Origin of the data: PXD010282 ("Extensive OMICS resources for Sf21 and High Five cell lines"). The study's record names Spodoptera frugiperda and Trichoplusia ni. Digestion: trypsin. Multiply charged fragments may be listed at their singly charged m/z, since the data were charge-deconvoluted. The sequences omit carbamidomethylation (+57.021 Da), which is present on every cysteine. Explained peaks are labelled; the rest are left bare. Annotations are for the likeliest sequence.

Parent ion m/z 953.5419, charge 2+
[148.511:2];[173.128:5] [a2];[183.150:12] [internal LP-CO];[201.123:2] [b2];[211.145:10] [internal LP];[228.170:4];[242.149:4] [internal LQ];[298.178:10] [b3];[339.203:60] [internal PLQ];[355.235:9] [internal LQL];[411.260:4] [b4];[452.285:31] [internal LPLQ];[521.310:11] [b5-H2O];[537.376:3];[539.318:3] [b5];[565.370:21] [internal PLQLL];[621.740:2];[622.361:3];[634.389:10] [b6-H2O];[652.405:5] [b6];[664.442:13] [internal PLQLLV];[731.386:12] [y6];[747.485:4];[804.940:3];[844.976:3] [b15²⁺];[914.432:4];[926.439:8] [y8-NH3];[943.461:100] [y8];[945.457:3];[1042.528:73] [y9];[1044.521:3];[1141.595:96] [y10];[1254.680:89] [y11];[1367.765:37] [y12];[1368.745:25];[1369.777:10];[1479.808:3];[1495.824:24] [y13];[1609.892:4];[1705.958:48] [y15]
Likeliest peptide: SLPLQLLVVPDRDNQAK, 99%
Mods: none | Molecular formula: C84H144N24O26 | Monoisotopic mass: 1905.0684 Da | Backbone bonds with an ion: 10 of 16 | Protein: Lysosomal alpha-glucosidase-like (LOC113497839, A0A7E5VYM3) | Position in protein: 989-1005